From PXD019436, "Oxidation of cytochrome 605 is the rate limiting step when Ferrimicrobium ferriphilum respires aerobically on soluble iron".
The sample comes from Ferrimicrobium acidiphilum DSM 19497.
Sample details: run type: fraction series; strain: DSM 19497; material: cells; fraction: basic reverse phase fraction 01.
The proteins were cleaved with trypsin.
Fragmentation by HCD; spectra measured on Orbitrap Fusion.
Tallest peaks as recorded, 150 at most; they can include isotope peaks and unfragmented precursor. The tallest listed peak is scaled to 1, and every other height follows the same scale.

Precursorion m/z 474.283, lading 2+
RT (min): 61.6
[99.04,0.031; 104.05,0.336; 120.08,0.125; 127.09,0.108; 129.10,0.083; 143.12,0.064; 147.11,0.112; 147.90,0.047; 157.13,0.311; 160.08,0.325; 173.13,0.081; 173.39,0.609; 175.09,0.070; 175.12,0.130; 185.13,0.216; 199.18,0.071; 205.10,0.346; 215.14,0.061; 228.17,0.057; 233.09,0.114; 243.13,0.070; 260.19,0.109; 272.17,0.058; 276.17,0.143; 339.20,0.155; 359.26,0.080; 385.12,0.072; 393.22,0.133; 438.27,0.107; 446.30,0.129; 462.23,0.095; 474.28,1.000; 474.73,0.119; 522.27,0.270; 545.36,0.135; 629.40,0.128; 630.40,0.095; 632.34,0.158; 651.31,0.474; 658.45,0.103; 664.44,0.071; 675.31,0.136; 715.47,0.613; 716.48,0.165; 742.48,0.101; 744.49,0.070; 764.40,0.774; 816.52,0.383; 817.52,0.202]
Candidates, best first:
  MTGLVSVLK	confident
Modifications: none; Elemental formula: C42H78N10O12S; Theoretical neutral mass: 946.5521 Da; Intensity explained: 42%; Cleavages seen: 8 of 8; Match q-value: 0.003; Protein: Periplasmic binding protein domain-containing protein (FEAC_28220, A0A0D8FQN3); Residues: 216-224; Protein's organism: Ferrimicrobium acidiphilum; Neutral mass: 946.551 Da; Peptide ends: one end was not made by the enzyme; Stretches of unproven order: none
Annotation:
mz,ion
474.28,precursor²⁺
715.47,y7
816.52,y8
205.10,a2
104.05,immonium M
817.52,y8 M+1
716.48,y7 M+1
545.36,y5
446.30,y4
233.09,b2
147.11,y1
260.19,y2
658.45,y6
129.10,y1-H2O
359.26,y3
215.14,y4-NH3²⁺